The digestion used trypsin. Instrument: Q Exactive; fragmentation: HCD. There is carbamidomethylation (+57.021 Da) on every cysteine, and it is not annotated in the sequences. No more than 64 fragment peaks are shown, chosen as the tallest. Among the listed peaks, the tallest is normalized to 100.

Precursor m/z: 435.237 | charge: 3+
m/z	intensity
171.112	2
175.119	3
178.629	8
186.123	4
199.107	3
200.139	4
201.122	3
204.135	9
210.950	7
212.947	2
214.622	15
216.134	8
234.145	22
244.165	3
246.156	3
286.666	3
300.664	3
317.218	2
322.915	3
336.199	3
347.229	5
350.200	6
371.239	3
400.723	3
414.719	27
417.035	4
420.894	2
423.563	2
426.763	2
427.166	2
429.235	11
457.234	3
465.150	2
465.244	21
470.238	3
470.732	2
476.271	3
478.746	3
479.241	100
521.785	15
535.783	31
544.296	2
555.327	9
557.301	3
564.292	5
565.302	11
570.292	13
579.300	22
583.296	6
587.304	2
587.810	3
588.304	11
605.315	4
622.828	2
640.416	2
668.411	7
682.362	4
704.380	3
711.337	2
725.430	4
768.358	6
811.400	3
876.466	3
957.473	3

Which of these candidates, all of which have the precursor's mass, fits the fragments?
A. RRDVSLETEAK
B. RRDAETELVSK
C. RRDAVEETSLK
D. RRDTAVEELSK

Answer: D, RRDTAVEELSK. Totals of matched b and y ions: 3 for A, 5 for B, 6 for C and 14 for D.

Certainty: confident
Labelled peaks:
y2 +SK	234.145
y3 +L	347.229
y4 +E	476.271
y5 +E	605.315
y6 +V	704.380
y8 +TA	876.466
b3^2 +RRD	214.622
b5^2 +TA	300.664
b6^2 +V	350.200
b7^2 +E	414.719
b8 +E	957.473
b8^2	479.241
b9^2 +L	535.783
b10^2 +S	579.300
y2-H2O	216.134
y5-H2O	587.304
y10-H2O^2	565.302
b5-NH3	583.296
b6-NH3	682.362
b7-NH3	811.400
b8-H2O^2	470.238
b8-NH3^2	470.732
b10-H2O^2	570.292
parent-H2O^3	429.235
internal AV	171.112
internal LS	201.122